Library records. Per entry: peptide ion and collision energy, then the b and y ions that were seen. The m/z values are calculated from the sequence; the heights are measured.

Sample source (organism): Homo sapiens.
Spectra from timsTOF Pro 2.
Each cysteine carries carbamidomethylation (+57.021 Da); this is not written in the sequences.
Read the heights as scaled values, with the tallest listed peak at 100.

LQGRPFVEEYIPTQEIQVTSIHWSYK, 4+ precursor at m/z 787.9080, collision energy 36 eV
199.11: 20 [y_3²⁺],
397.21: 36 [y_3],
464.26: 72 [b_8²⁺],
528.78: 100 [b_9²⁺],
552.33: 40 [b_5],
583.29: 26 [y_4],
610.31: 19 [b_10²⁺],
666.85: 54 [b_11²⁺],
720.35: 29 [y_5],
798.46: 55 [b_7],
860.44: 43 [y_14²⁺],
894.45: 45 [b_15²⁺],
908.97: 9 [y_15²⁺],
920.46: 31 [y_7],
950.99: 20 [b_16²⁺],
965.51: 19 [y_16²⁺],
1056.55: 33 [b_9],
1120.58: 21 [y_9],
1158.60: 53 [b_20²⁺],
1219.61: 9 [b_10],
1248.64: 28 [y_10],
1332.69: 23 [b_11],
1361.72: 10 [y_11]

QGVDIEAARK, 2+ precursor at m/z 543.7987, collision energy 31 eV
186.09: 18 [b_2],
285.16: 54 [b_3],
713.35: 42 [b_7],
802.44: 57 [y_7],
901.51: 100 [y_8]

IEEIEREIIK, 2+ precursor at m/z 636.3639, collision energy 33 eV
243.13: 60 [b_2],
260.20: 100 [y_2],
372.18: 62 [b_3],
485.26: 15 [b_4],
787.47: 40 [y_6],
900.55: 48 [y_7],
1029.59: 69 [y_8],
1125.61: 24 [b_9]